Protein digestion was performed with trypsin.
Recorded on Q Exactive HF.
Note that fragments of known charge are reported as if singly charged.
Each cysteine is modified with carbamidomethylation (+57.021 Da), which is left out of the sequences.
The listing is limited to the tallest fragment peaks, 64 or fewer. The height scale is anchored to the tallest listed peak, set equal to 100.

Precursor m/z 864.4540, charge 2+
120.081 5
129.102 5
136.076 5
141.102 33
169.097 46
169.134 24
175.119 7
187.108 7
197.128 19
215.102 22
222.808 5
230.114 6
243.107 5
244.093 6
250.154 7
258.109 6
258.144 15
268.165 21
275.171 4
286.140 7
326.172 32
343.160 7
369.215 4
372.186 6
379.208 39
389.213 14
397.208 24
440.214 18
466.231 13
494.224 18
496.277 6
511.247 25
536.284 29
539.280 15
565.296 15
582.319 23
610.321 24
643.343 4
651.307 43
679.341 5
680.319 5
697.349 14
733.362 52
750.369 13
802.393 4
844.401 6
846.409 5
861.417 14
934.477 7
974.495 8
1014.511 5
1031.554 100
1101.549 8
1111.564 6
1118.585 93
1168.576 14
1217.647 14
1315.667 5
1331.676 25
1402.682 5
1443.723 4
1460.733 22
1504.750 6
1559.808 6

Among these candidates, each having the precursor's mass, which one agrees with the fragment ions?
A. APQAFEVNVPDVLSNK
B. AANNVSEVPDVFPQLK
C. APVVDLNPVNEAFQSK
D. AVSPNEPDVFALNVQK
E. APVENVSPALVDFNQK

Answer E: APVENVSPALVDFNQK. Matching b and y ions: 3 for A, 0 for B, 4 for C, 2 for D and 17 for E.

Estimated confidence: 0.99
Peak assignments: y9 at 1031.554 | y10 at 1118.585 | y6-NH3 at 733.362 | b2 at 169.097 | y5 at 651.307 | a2 at 141.102 | internal PVE at 326.172 | y4 at 536.284 | b5 at 511.247 | y12 at 1331.676 | b6 at 610.321 | internal PV-CO at 169.134 | b4 at 397.208 | a6 at 582.319 | internal VD at 215.102 | y13 at 1460.733 | b3 at 268.165 | internal PV at 197.128 | internal PVEN at 440.214 | b5-NH3 at 494.224 | y2-NH3 at 258.144 | internal PVENV at 539.280 | b7 at 697.349 | y11 at 1217.647 | y3 at 389.213 | y6 at 750.369 | y10-NH3 at 1101.549 | internal VS at 187.108 | internal VEN at 343.160 | b3-H2O at 250.154 | internal PALVD at 496.277 | internal EN at 244.093 | y3-NH3 at 372.186 | y14 at 1559.808 | y1-H2O at 129.102 | b7-NH3 at 680.319 | imm. F at 120.081 | internal NQ at 243.107 | y9-NH3 at 1014.511 | b7-H2O at 679.341 | y2 at 275.171 | internal PALVDF at 643.343 | y13-NH3 at 1443.723 | a4 at 369.215